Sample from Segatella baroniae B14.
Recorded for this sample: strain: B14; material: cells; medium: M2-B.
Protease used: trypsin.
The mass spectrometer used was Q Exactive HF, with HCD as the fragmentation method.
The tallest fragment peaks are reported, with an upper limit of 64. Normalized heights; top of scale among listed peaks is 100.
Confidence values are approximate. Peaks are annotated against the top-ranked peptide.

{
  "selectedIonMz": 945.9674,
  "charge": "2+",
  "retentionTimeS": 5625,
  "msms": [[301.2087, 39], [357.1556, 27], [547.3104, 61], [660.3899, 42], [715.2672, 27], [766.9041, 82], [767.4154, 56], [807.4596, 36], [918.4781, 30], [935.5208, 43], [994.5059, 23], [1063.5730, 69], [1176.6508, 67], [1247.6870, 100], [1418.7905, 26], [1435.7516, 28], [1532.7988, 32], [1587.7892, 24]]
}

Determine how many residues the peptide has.
17 residues.

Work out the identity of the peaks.
1247.6870: y11; 766.9041: y14 2+; 1063.5730: y9; 1176.6508: y10; 547.3104: y5; 935.5208: y8; 660.3899: y6; 807.4596: y7; 1532.7988: y14; 918.4781: y8-NH3; 1435.7516: y13; 715.2672: b7; 357.1556: PGMA internal

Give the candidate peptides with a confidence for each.
EDNPGMALQQFISELAK - near certain

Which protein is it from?
indole-3-glycerol-phosphate synthase (trpC, D8DZK8), residues 248 to 264.

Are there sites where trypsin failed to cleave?
None present.